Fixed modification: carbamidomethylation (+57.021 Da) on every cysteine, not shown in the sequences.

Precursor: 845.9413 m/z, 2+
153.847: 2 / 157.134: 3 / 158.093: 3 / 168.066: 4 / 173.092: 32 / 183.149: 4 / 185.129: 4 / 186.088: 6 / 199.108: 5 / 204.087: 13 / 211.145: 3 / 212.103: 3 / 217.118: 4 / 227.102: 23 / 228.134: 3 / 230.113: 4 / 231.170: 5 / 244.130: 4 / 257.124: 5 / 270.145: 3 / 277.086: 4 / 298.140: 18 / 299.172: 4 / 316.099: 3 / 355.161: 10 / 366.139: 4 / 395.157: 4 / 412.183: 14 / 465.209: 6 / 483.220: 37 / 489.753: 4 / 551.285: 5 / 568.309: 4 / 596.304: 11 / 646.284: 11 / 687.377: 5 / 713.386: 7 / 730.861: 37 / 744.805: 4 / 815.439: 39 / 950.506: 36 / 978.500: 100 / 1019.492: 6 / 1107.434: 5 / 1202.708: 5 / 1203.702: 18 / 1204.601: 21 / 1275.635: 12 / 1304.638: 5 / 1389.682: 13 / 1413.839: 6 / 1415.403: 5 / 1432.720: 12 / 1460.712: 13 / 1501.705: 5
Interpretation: VTRQTTQYPEANALV
Posterior probability: 0.99
Elemental formula: C73H119N21O25 | Mass error: -0.3 ppm | Intensity explained: 71% | Bond coverage: 7 of 14 | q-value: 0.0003
Assignments: {"internal AL-CO": 157.134, "internal AN-CO": 158.093, "internal AL": 185.129, "internal AN": 186.088, "internal PE-CO": 199.108, "internal QT-H2O": 212.103, "internal PE": 227.102, "internal QT": 230.113, "y2": 231.170, "internal ANA": 257.124, "internal PEA": 298.140, "internal NAL": 299.172, "internal PEAN": 412.183, "internal PEANA": 483.220, "b8++": 489.753, "internal PEANAL": 596.304, "b6": 687.377, "y7": 713.386, "b13++": 730.861, "b7": 815.439, "a8": 950.506, "b8": 978.500, "b10": 1204.601, "b11": 1275.635, "b12": 1389.682, "a13": 1432.720, "b13": 1460.712}

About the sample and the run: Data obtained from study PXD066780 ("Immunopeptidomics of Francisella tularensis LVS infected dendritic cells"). The peptides under study were measured in the absence of a protease digestion step. The mass spectrometer was Q Exactive.